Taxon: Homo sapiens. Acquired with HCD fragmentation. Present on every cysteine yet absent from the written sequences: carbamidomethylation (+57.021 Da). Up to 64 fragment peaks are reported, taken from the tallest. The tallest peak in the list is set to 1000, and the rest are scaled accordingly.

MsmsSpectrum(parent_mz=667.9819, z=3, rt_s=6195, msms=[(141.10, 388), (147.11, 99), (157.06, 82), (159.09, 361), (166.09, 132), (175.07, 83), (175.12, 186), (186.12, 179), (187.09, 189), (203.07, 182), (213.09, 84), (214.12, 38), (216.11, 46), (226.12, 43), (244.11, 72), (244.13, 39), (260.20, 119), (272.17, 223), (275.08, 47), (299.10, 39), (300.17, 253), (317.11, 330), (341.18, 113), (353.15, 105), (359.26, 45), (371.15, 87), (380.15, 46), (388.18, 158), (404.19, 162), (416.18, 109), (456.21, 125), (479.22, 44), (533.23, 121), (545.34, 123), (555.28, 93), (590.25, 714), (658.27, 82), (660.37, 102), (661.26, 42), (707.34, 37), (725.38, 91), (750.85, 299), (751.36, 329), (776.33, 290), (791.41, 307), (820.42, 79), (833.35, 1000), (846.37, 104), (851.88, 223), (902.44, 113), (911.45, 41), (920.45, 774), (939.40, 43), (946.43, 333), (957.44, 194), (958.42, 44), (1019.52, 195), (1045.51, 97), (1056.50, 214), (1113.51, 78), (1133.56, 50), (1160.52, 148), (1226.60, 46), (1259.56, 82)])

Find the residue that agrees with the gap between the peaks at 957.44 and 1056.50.
Difference 99.06, in line with valine (V) (residue mass 99.07).

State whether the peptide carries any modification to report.
No modifications to list.

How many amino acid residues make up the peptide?
Peptide length = 17 residues.

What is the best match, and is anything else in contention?
LWSDPDKDVLGWGENDR
Chance of being right: 99%

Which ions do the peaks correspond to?
159.09: immonium W, 175.07: SD-CO internal, 175.12: y1, 203.07: SD internal, 213.09: DP internal, 216.11: GW-CO internal, 244.11: GW internal, 244.13: DK internal, 272.17: a2, 300.17: b2, 341.18: PDK internal, 380.15: y6-NH3++, 404.19: y3, 456.21: DPDK internal, 479.22: b8++, 533.23: y4, 555.28: PDKDV internal, 590.25: y5, 750.85: y13++, 751.36: y13++ iso1, 776.33: y6, 833.35: y7, 851.88: y15++, 946.43: y8, 957.44: b8, 1045.51: y9, 1056.50: b9, 1160.52: y10, 1226.60: b11

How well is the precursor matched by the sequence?
Calc. m/z 667.9815, error +0.5 ppm.

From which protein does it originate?
Serine/threonine-protein phosphatase PP1-gamma catalytic subunit (PPP1CC, P36873), residues 205 to 221.

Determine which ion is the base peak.
It is y7 at m/z 833.35: the last 7 residues (GWGENDR), charge 1+.

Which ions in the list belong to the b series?
b2, b8, b9 and b11.